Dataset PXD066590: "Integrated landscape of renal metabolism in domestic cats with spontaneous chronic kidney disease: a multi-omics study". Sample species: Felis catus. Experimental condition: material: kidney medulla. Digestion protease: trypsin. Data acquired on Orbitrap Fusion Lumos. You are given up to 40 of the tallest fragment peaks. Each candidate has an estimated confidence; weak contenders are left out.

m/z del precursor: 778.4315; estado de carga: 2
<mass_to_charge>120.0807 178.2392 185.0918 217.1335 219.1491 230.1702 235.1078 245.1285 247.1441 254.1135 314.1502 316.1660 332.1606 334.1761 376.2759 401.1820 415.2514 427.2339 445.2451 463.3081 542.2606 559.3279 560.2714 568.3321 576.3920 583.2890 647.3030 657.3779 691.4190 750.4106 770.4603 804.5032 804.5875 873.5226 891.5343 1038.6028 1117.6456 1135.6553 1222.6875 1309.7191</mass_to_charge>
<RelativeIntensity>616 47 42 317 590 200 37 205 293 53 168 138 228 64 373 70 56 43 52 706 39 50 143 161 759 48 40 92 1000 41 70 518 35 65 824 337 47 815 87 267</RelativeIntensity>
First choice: FVSSPFSLDLSK[TMT6plex]
Assignment confidence: almost certain, 99%
Calculated mass: 1554.8496 Da; Explained intensity: 94%; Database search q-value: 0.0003; Protein: C4a anaphylatoxin (A0ABI7YU38); Observed mass: 1554.848 Da; Stretches of unproven order: F1-V2
Identified fragments:
mz,ion
120.0807,immonium F
185.0918,int SP
217.1335,int PF-CO
219.1491,a2
230.1702,cleaved tag
235.1078,int FS
245.1285,int PF
247.1441,b2
314.1502,int SPF-H2O
316.1660,b3-H2O
332.1606,int SPF
334.1761,b3
376.2759,y1
445.2451,int PFSL
463.3081,y2
559.3279,y8-H2O++
560.2714,int PFSLD
568.3321,y8++
576.3920,y3
691.4190,y4
804.5032,y5
873.5226,y6-H2O
891.5343,y6
1038.6028,y7
1117.6456,y8-H2O
1135.6553,y8
1222.6875,y9
1309.7191,y10